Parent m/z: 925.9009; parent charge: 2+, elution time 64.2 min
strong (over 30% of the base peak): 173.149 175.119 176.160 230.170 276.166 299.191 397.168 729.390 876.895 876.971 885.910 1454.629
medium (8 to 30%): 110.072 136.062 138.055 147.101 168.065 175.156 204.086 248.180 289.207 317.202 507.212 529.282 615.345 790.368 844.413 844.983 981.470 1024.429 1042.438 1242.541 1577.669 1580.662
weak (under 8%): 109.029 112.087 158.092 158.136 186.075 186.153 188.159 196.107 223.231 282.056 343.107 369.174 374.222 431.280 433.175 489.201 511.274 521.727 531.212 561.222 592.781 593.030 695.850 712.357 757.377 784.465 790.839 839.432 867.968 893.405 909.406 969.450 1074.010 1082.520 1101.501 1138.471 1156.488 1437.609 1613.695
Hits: {"(tmt)-S(ph)PDC(cam)THDNPLETR": "99%"}
Modifications: a TMT 6/10/11-plex tag on the N-terminus, phosphorylation on S1 and carbamidomethylation on C4; Chemical formula: C69[13C]4H117N21[15N]O30PS; Theoretical neutral mass: 1849.7869 Da; Explained intensity: 37%; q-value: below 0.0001; Protein: Sodium/potassium-transporting ATPase subunit alpha-3 (Atp1a3, Q6PIC6); Protein positions: 218-230; Neutral mass: 1849.787 Da; Order not fixed by the main ion series: P2-D3, P9-E11
Ion assignments:
175.119: y1
276.166: y2
615.345: y5
729.390: y6
844.413: y7
981.470: y8
1082.520: y9
1242.541: y10
1454.629: y12
397.168: b1
158.092: y1-17
712.357: y6-17
1437.609: y12-17
511.274: b3-98
909.406: b6-98
1024.429: b7-98
1138.471: b8-98
369.174: a1
110.072: Imm-H
112.087: Imm-R-17
230.170: cleaved tag

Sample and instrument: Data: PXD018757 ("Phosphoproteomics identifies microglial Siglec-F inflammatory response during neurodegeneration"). The sample was prepared from Mus musculus. Sample conditions: method: TMT labelled, phosphopeptide enrichment, LC-MS/MS. The proteins were cleaved with trypsin. For these spectra the fragmentation method was HCD.